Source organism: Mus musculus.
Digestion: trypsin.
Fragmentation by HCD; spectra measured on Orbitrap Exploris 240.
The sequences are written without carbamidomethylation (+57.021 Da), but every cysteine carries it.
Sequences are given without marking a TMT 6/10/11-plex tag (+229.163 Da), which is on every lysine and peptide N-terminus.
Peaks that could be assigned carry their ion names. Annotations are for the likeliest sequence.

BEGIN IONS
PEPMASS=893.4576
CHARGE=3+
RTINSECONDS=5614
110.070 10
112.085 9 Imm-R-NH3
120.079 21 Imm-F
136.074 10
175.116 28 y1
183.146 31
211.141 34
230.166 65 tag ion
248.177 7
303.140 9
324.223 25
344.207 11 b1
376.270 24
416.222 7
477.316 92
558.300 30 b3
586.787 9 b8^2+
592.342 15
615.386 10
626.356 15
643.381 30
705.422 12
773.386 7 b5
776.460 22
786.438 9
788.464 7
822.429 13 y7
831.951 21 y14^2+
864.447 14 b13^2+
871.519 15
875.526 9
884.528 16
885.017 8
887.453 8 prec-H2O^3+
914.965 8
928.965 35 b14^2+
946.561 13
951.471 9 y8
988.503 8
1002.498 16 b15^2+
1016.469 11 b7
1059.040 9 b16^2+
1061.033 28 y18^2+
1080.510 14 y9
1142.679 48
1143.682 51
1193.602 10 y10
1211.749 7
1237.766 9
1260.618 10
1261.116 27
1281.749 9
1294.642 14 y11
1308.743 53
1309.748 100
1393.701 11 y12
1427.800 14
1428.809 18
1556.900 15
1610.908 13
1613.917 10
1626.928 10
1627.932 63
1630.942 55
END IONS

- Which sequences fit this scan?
    NVDTNQDRLVTLEEFLASTQR 99%

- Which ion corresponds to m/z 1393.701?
  The peak at m/z 1393.701 belongs to y12, i.e. the last 12 residues (VTLEEFLASTQR), charge 1+.